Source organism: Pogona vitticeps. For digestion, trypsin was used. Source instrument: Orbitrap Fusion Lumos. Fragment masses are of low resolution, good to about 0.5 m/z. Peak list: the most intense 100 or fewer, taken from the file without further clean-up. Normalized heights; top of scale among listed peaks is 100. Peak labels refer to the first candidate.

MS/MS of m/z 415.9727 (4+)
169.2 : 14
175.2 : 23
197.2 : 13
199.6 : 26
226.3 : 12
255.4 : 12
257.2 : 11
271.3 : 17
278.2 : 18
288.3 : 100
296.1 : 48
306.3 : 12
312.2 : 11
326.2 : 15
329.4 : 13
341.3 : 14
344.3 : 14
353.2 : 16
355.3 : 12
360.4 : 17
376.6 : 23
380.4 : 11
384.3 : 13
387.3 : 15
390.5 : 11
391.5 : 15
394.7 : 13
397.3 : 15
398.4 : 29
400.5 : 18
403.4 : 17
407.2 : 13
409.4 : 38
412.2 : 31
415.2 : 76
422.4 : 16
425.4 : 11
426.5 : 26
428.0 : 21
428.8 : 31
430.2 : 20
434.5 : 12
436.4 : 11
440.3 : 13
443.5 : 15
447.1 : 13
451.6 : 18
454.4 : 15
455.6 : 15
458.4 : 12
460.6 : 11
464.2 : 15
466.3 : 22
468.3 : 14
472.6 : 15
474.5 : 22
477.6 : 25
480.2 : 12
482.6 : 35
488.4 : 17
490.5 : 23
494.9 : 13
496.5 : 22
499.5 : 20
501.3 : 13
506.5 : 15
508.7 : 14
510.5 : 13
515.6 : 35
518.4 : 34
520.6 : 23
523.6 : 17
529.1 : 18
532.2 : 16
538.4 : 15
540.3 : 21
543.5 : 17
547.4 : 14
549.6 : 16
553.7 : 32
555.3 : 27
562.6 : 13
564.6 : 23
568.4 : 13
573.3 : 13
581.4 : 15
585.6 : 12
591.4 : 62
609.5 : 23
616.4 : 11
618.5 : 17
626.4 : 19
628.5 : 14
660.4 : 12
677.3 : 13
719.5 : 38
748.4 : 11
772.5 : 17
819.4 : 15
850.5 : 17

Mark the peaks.
175.2 y1, 288.3 y2, 403.4 y3, 591.4 y5, 719.5 y6, 850.5 y7, 482.6 y8^2, 518.4 y9^2, 553.7 y10^2, 618.5 y11^2, 555.3 b5, 626.4 b6

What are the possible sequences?
TKPVEAANMKTSDIR
Conf.: high, 99%
Other possibilities: none

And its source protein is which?
Src substrate cortactin isoform X1 (CTTN, A0ABM5F9F7), residues 336 to 350.

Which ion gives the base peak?
The signal at m/z 288.3 corresponds to y2, namely the last 2 residues (IR), charge 1+.

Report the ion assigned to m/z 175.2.
The peak at m/z 175.2 is the ion y1, which here means the last residue (R), charge 1+.

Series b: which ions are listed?
b5 and b6.